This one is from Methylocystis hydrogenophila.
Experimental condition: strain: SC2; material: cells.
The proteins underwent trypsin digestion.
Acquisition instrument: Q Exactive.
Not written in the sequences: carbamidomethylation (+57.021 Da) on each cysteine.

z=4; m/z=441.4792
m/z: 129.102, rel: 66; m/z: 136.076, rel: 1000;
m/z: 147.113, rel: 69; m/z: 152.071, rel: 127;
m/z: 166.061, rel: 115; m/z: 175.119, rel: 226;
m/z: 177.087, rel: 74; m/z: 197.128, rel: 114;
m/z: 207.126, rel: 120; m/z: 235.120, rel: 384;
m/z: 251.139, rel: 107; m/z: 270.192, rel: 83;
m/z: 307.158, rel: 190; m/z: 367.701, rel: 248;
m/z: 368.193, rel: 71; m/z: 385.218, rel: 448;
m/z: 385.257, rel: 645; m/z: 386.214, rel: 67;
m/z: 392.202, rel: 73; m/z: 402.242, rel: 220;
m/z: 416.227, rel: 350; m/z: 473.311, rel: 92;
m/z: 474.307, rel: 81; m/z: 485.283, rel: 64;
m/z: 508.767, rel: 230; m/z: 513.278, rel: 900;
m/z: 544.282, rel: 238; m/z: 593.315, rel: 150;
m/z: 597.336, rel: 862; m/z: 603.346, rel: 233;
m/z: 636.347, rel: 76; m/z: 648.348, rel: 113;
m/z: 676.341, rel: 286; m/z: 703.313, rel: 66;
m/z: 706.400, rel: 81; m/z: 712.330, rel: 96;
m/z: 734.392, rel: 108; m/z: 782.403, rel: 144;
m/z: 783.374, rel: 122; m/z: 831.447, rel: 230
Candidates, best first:
  RIDQYAANPHPDPIR	99%
Mods: none | Precursor mass error: -1.9 ppm | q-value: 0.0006 | Observed mass: 1761.888 Da | Specificity: one end was not made by the enzyme | Residues whose order the peaks leave open: R1-I2, A7-N8, P11-D12, P13-I14
Labelled peaks:
- y1, 175.119
- y3, 385.257
- y5, 597.336
- y6, 734.392
- y6^2, 367.701
- y7, 831.447
- y7^2, 416.227
- y9^2, 508.767
- y10^2, 544.282
- b2, 270.192
- b3, 385.218
- b4, 513.278
- b5, 676.341
- b3-17, 368.193
- a4, 485.283
- a5, 648.348
- int(PH-28), 207.126
- int(PH), 235.120
- immonium Y, 136.076